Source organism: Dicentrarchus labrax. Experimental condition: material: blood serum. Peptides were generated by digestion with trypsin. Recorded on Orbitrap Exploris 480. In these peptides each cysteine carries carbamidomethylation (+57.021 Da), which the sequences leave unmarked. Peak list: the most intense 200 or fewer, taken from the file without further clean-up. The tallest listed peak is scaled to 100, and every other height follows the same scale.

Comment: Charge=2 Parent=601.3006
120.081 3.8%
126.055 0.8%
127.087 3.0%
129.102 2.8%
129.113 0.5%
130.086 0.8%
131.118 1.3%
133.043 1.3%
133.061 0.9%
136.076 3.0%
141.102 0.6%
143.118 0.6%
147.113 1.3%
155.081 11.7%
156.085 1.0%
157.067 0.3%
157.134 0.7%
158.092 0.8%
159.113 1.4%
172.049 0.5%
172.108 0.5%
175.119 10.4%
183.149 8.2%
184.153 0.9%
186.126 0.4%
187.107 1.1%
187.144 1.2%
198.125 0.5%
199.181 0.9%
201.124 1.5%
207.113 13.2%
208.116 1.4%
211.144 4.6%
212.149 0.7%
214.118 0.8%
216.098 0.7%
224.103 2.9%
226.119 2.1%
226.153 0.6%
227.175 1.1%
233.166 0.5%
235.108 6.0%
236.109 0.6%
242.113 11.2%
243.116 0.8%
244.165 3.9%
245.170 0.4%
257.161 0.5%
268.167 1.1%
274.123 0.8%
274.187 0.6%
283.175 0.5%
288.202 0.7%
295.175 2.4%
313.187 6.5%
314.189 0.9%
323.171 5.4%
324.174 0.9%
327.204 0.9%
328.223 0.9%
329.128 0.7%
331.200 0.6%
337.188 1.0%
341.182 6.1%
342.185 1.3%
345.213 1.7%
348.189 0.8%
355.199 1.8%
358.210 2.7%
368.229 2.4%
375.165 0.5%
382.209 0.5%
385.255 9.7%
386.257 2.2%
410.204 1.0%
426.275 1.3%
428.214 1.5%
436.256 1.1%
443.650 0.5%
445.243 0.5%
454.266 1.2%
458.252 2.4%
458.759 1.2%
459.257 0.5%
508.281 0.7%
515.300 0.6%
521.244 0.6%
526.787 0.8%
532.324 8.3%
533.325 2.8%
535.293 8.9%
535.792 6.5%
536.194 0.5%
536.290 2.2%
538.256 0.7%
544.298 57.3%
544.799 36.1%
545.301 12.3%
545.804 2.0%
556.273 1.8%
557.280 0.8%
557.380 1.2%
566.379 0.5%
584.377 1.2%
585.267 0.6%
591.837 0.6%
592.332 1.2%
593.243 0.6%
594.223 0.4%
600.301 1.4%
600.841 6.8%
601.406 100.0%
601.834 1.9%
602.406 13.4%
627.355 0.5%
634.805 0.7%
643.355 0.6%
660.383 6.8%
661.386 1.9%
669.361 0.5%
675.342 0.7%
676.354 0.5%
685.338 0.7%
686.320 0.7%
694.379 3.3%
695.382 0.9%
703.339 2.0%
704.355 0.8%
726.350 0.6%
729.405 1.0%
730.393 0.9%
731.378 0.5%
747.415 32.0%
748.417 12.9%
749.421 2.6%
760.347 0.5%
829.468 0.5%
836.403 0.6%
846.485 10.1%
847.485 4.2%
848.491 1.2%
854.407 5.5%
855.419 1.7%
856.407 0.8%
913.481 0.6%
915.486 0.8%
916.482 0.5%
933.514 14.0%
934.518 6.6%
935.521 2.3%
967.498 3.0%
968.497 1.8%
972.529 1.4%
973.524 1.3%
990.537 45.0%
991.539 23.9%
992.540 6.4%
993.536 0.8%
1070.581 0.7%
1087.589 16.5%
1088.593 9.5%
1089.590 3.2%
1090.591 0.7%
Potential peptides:
* SFLCSVYTPK (prob. 0.90)
PTMs: only the fixed ones
Calculated monoisotopic mass: 1200.5849 Da
Matched intensity: 9%
Backbone bonds with an ion: 7 of 9
Peak labels: 120.081 -> Imm-F, 129.102 -> y1-H2O+, 130.086 -> y1-NH3+, 133.043 -> Imm-C(cam), 136.076 -> Imm-Y, 147.113 -> y1+, 207.113 -> a2+, 208.116 -> a2+ isotope, 235.108 -> b2+, 236.109 -> b2+ isotope, 244.165 -> y2+, 245.170 -> y2+ isotope, 295.175 -> y5-H2O++, 327.204 -> y3-H2O+, 345.213 -> y3+, 348.189 -> b3+, 508.281 -> y4+, 694.379 -> y6+, 695.382 -> y6+ isotope, 836.403 -> y7-H2O+, 854.407 -> y7+, 967.498 -> y8+, 968.497 -> y8+ isotope
Likely also present: IPGSVSQFPLR [z=2] - 175.119 -> y1+, 211.144 -> b2+, 268.167 -> b3+, 288.202 -> y2+, 355.199 -> b4+, 385.255 -> y3+, 454.266 -> b5+, 532.324 -> y4+, 660.383 -> y5+, 669.361 -> b7+, 747.415 -> y6+, 846.485 -> y7+, 913.481 -> b9+, 933.514 -> y8+, 990.537 -> y9+, 1087.589 -> y10+